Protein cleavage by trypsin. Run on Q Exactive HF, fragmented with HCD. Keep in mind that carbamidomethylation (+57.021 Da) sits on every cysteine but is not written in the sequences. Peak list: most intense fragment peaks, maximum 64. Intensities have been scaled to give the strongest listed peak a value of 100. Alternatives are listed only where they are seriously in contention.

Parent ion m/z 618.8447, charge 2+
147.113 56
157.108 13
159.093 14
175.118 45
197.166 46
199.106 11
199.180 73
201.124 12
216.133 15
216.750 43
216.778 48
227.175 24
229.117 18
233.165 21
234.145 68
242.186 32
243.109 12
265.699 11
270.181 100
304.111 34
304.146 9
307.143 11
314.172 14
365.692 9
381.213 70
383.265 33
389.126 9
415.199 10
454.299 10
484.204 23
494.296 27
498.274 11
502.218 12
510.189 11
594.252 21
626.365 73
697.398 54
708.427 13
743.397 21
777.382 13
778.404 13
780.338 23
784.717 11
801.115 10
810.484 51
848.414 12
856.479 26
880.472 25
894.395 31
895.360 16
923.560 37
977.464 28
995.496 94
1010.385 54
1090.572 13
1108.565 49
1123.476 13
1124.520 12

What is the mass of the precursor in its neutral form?
Using (m/z − 1.00728) × 2, the mass is 1235.675 Da.

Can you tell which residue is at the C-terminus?
That is lysine (K).

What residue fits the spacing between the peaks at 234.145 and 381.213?
Difference 147.068, in line with phenylalanine (F) (residue mass 147.068).

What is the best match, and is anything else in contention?
KIDGDTIIFSK (firm, 99%)

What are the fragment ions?
- 147.113: y(1)
- 234.145: y(2)
- 381.213: y(3)
- 494.296: y(4)
- 708.427: y(6)
- 880.472: y(8)
- 995.496: y(9)
- 242.186: b(2)
- 743.397: b(7)
- 856.479: b(8)
- 1090.572: b(10)
- 216.133: y(2)-H2O
- 307.143: b(6)-NH3 2+
Another precursor seems to contribute: ILDDWGETCK (2+), giving b(2) 227.175, y(5) 594.252, y(6) 780.338, y(7) 895.360, y(8) 1010.385, y(9) 1123.476